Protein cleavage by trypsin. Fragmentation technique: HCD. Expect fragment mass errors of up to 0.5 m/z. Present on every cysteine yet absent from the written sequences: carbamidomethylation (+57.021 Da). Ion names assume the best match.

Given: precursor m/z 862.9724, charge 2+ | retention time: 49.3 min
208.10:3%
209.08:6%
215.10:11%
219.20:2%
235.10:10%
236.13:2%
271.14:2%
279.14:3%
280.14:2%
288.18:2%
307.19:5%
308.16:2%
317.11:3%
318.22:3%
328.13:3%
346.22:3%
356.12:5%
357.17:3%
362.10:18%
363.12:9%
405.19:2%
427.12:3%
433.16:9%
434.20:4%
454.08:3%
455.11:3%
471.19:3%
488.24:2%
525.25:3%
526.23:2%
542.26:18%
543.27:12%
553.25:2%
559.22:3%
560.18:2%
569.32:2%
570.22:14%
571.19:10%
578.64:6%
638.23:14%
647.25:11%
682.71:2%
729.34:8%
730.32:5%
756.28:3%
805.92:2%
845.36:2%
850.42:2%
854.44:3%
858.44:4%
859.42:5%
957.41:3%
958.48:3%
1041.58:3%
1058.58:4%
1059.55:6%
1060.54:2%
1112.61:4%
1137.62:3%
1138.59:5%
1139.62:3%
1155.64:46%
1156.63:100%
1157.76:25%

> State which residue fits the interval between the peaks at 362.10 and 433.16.
Measured gap 71.06 versus residue mass 71.04: a match to alanine (A).

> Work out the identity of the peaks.
ion	m/z
y(2) +IR	288.18
y(4) +TV	488.24
y(5) +A	559.22
y(7) +GL	729.34
y(8) +E	858.44
y(10) +TV	1058.58
y(11) +P	1155.64
y(12)++ +H	647.25
b(2) +DV	215.10
b(3) +F	362.10
b(4) +A	433.16
b(5) +H	570.22
y(2)-NH3	271.14
y(4)-NH3	471.19
y(10)-NH3	1041.58
y(11)-H2O	1137.62
a(5) or y(5)-NH3	542.26

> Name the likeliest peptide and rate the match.
DVFAHPTVEGLATVIR [confident, 99%]

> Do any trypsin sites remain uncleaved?
No missed cleavages.

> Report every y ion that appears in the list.
y2, y4, y5, y7, y8, y10, y11 and y12.